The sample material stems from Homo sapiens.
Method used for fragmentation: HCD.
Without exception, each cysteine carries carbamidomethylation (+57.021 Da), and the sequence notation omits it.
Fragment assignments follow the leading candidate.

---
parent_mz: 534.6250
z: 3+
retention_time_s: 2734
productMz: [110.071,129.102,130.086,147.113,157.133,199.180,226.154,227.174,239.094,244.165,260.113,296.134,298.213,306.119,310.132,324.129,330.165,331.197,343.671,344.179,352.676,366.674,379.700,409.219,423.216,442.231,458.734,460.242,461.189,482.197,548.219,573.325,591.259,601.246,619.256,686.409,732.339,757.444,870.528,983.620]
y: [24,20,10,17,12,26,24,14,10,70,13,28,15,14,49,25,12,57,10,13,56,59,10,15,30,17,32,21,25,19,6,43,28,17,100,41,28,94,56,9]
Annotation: imm H (110.071), y1-H2O (129.102), y1-NH3 (130.086), y1 (147.113), int LL-CO (199.180), y2-H2O (226.154), int LL (227.174), y2 (244.165), b3 (296.134), int LLA (298.213), b6++ (310.132), int HAD (324.129), int LES (330.165), y3 (331.197), b7++ (366.674), b8++ (423.216), y4-H2O (442.231), b9++ (458.734), y4 (460.242), int HADH (461.189), b5 (482.197), y5 (573.325), a6 (591.259), b6-H2O (601.246), b6 (619.256), y6 (686.409), b7 (732.339), y7 (757.444), y8 (870.528), y9 (983.620)
Proposed peptide: ASHADHLLALLESPK
Confidence: firm, 99%
Calculated monoisotopic mass: 1600.8573 Da
Error: -2.6 ppm
Cleavages seen: 11 of 14
Source protein: Zinc transporter ZIP4 (SLC39A4, Q6P5W5)
Species: Homo sapiens
Order taken from the database: A1-H3, A4-D5